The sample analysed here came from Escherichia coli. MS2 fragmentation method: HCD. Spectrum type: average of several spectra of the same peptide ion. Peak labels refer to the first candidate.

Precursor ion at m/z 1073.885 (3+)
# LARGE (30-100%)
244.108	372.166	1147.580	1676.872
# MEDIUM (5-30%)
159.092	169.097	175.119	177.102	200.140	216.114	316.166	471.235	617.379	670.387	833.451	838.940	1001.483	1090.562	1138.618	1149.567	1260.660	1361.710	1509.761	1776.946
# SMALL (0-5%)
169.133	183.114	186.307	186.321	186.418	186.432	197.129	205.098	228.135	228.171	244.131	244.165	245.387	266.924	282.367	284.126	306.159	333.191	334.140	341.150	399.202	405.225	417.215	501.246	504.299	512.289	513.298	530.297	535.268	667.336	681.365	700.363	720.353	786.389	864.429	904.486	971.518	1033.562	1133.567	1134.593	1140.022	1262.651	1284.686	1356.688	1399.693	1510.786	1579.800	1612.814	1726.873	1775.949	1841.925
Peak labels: [(333.19, "y2"), (535.27, "y4"), (864.43, "y7"), (1001.48, "y8"), (501.25, "y8++"), (1284.69, "y11"), (1399.69, "y12"), (700.36, "y12++"), (1612.81, "y15"), (513.30, "b5"), (1133.57, "b11"), (316.17, "y2-NH3"), (1262.65, "b12-H2O"), (1361.71, "b13-H2O"), (681.37, "b13-H2O++"), (159.09, "imm(W)")]
Peptide: GIVKN(deam)LTDYGAFVDLGGVDGLLHITDMAWK (probable, 90%)
Mods: deamidation on N5
Formula: C147H227N35O44S
Share of listed intensity explained: 14%
Protein: Small ribosomal subunit protein bS1 (rpsA, P0AG67)
Order not shown by the fragments: G1-N5, L6-A11, F12-L15, G16-V18, G20-L22, I24-D26, M27-A28, W29-K30